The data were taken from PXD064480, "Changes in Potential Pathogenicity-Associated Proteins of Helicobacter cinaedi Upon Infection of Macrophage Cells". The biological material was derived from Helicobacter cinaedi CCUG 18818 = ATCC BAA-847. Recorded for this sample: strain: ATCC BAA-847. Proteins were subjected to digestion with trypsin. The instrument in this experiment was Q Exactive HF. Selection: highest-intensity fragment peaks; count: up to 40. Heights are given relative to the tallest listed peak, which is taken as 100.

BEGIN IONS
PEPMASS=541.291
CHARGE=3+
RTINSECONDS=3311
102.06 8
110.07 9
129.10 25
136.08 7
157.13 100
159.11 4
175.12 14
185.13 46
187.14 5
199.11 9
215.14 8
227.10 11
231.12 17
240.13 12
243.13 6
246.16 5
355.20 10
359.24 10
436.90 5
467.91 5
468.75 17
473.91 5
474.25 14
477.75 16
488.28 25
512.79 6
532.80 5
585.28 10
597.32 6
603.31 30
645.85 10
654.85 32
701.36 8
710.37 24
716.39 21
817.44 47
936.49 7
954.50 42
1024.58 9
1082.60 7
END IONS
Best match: ALEPEKHTLDEIAR
Probability correct: 0.99
Formula: C70H116N20O24; Matched intensity: 81%; Source protein: DUF262 domain-containing protein (HCBAA847_0288, A0AAI8ML04); Measured neutral mass: 1620.851 Da; Residues the ladder does not order: A1-L2, P4-E5
Peak annotations: {"a2": 157.13, "y7": 817.44, "b2": 185.13, "y8": 954.50, "y11(2+)": 654.85, "y5": 603.31, "y4": 488.28, "y12-18(2+)": 710.37, "y6": 716.39, "y8-18(2+)": 468.75, "y8(2+)": 477.75, "y1": 175.12, "int. EP": 227.10, "y11-18(2+)": 645.85, "int. PEK": 355.20, "y3": 359.24, "int. EP-28": 199.11, "H immonium": 110.07, "int. TL": 215.14, "E immonium": 102.06, "y8-18": 936.49, "y9": 1082.60, "int. LE": 243.13, "y10-18(2+)": 597.32, "y2": 246.16, "y9-18(2+)": 532.80, "y11(3+)": 436.90, "int. TL-28": 187.14}